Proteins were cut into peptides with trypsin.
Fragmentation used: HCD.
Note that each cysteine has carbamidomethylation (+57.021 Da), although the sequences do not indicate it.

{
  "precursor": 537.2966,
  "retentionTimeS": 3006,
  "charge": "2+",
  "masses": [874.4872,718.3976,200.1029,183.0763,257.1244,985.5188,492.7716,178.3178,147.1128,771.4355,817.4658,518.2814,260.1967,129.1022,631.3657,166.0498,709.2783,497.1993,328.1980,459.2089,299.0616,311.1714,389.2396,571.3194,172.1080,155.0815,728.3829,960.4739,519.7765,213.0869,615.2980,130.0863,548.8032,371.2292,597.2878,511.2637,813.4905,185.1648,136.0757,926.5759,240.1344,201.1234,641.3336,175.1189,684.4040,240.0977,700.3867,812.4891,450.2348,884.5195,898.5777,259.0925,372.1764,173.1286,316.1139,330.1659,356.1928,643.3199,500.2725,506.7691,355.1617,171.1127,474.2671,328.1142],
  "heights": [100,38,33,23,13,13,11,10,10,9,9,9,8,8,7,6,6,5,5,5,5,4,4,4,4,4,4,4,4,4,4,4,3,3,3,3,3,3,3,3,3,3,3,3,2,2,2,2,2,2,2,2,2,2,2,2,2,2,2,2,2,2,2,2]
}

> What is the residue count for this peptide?
The peptide has 10 residues.

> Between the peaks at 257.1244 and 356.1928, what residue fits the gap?
The separation is 99.0684, consistent with valine (V) at residue mass 99.0684.

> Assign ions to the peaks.
m/z 874.49: y8
m/z 718.40: y6
m/z 200.10: b2
m/z 183.08: b2-NH3
m/z 257.12: b3
m/z 985.52: y9-NH3
m/z 492.77: y9-H2O^2
m/z 147.11: y1
m/z 817.47: y7
m/z 518.28: y4
m/z 260.20: y2
m/z 129.10: y1-H2O
m/z 631.37: y5
m/z 328.20: a4
m/z 459.21: internal-SLEE
m/z 389.24: y3
m/z 172.11: a2
m/z 130.09: y1-NH3
m/z 371.23: y3-H2O
m/z 201.12: internal-SL
m/z 240.10: b3-NH3
m/z 700.39: y6-H2O
m/z 259.09: internal-EE
m/z 372.18: internal-LEE
m/z 173.13: internal-SL-CO
m/z 330.17: internal-SLE
m/z 356.19: b4
m/z 500.27: y4-H2O

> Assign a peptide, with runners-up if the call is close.
1) AQGVSLEELK - very strong